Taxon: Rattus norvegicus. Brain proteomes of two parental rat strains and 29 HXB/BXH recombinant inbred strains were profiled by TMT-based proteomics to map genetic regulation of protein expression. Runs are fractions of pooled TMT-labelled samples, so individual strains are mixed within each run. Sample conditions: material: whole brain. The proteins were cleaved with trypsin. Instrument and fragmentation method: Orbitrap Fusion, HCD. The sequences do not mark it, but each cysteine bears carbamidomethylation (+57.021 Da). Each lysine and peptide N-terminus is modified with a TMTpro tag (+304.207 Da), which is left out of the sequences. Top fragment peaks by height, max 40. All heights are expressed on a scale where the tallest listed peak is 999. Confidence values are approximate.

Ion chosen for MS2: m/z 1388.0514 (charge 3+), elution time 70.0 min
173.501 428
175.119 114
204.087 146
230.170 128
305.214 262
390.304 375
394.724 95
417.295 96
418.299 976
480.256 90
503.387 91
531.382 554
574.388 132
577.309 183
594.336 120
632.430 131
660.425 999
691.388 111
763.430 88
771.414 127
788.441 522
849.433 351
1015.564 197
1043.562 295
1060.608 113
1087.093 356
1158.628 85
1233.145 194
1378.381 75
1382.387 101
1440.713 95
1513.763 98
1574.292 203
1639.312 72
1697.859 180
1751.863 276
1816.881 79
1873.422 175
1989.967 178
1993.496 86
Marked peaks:
  175.119 y(1)
  305.214 cleaved tag
  390.304 a(1)
  394.724 y(7)^2
  418.299 b(1)
  480.256 y(4)-NH3
  503.387 a(2)
  531.382 b(2)
  577.309 y(5)-NH3
  594.336 y(5)
  632.430 a(3)
  660.425 b(3)
  691.388 y(6)
  763.430 b(11)^2
  771.414 y(7)-NH3
  788.441 y(7)
  849.433 y(17)^2
  1015.564 b(6)
  1043.562 y(10)
  1087.093 b(17)^2
  1233.145 b(19)^2
  1382.387 prec-NH3^3
  1440.713 y(27)^2
  1574.292 y(30)^2
  1697.859 y(17)
  1751.863 y(33)^2
  1989.967 y(19)
Assignment: LLEPEEPGLSRPPLPQDYEPPSQSSAPSAPPPPPQR (prob. 90%)
Precursor error: -0.5 ppm
Bonds covered: 13 of 35